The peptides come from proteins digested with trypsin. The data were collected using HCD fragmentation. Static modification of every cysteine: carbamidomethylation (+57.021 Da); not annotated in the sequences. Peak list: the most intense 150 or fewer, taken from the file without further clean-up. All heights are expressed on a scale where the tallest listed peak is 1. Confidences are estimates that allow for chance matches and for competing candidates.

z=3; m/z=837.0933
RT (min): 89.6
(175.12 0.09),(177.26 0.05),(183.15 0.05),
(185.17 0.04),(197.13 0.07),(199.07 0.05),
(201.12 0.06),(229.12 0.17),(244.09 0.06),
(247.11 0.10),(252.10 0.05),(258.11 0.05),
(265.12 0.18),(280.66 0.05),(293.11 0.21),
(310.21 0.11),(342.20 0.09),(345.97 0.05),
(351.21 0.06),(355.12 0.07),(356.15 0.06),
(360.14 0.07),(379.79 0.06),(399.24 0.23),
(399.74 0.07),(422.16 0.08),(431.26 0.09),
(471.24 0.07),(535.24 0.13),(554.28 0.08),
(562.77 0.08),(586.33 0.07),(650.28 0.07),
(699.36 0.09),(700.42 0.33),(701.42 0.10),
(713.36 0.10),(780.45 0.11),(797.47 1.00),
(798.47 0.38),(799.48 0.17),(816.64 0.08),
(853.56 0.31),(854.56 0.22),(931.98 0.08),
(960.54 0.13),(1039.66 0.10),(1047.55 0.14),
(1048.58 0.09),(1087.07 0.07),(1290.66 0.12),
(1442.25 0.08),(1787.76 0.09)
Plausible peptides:
- YEELIDLLTEENSYPPAMILR (confidence 90%)
Modifications: none
Error: +4.9 ppm
Observed mass: 2508.258 Da
Peaks accounted for:
y(1) 175.12
internal-EN 244.09
a(2) 265.12
b(2) 293.11
y(6)-NH3^2 342.20
internal-TEE 360.14
y(7)^2 399.24
y(7)^2 M+1 399.74
b(3) 422.16
b(4) 535.24
y(5)-NH3 586.33
y(6) 700.42
y(6) M+1 701.42
y(7)-NH3 780.45
y(7) 797.47
y(7) M+1 798.47
y(7) M+2 799.48
y(8) 960.54
y(11) 1290.66
Probably mixed in: VELESLLQDEQIASVPVLILGNK, charge 3, m/z 836.47; its peaks: b(2) 229.12, y(4) 431.26, b(4) 471.24, y(8) 853.56, y(10) 1039.66